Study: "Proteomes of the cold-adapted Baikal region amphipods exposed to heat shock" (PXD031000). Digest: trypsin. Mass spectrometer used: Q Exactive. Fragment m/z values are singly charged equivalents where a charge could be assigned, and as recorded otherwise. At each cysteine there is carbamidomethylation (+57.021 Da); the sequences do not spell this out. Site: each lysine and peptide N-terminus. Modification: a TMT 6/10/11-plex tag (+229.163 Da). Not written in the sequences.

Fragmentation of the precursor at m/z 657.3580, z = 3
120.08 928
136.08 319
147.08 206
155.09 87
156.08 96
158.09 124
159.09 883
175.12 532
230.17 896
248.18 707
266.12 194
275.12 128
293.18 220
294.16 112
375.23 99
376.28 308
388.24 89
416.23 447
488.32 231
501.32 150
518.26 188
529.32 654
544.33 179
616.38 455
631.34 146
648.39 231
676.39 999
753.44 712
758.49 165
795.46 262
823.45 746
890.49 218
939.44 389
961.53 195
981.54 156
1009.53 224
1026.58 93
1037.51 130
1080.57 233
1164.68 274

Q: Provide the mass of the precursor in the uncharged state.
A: The calculation (m/z − 1.00728) × 3 returns 1969.052 Da.

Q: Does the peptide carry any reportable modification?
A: No, there is none to report.

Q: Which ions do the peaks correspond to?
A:
y(1) +R	175.12
y(3) +TV	375.23
y(4) +L	488.32
y(5) +Q	616.38
y(6) +H	753.44
y(7) +H	890.49
y(8) +A	961.53
b(2) +GE	416.23
b(3) +L	529.32
b(4) +F	676.39
b(5) +F	823.45
b(6) +W	1009.53
b(7) +A	1080.57
y(1)-17	158.09
a(2)	388.24
a(3)	501.32
a(4)	648.39
a(5)	795.46
a(6)	981.54
internal HQ	266.12
internal HH	275.12
imm(F)	120.08
imm(W)	159.09
tag ion	230.17

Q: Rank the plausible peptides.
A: GELFFWAHHQLTVR
ID confidence: high

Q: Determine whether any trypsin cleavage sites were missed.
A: No site was missed.